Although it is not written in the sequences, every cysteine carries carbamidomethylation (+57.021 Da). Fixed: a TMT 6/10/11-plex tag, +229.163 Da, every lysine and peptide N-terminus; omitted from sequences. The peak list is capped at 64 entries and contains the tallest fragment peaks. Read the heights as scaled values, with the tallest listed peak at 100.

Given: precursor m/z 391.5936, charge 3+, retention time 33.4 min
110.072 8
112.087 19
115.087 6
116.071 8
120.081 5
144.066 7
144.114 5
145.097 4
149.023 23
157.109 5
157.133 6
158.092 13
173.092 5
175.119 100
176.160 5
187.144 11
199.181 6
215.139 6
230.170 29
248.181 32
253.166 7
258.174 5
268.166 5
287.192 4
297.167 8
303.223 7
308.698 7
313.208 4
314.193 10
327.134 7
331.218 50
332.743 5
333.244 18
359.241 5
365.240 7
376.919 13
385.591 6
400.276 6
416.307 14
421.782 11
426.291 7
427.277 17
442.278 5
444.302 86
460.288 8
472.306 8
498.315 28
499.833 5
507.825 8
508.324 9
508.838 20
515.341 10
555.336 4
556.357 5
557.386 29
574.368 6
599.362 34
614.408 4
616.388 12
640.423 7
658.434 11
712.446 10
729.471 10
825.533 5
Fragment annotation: 112.087 (imm R-NH3), 145.097 (internal TA-CO), 157.109 (y1-H2O), 158.092 (y1-NH3), 173.092 (internal TA), 175.119 (y1), 187.144 (internal LT-CO), 215.139 (internal LT), 230.170 (cleaved tag), 258.174 (y4(2+)), 303.223 (a1), 308.698 (y5(2+)), 313.208 (y2-H2O), 314.193 (y2-NH3), 331.218 (b1), 365.240 (y6(2+)), 385.591 (prec-H2O(3+)), 416.307 (a2), 421.782 (y7(2+)), 426.291 (b2-H2O), 427.277 (y3-NH3), 442.278 (internal TAIR), 444.302 (b2), 498.315 (y4-NH3), 499.833 (b7(2+)), 515.341 (y4), 557.386 (b3), 599.362 (y5-NH3), 616.388 (y5), 640.423 (b4-H2O), 658.434 (b4), 712.446 (y6-NH3), 729.471 (b5), 825.533 (y7-NH3)
Call: TLLTAIRR
Confidence in the match: 99%
Formula: C49[13C]4H98N15[15N]O13
Precursor error: -1.2 ppm
Precursor neutral mass: 1171.759 Da
Stretches of unproven order: I6-R7

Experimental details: Sample species: Synechococcus elongatus PCC 7942 = FACHB-805. The sample: strain: PCC 7942. The enzyme used for digestion was trypsin. Instrument of acquisition: Q Exactive HF.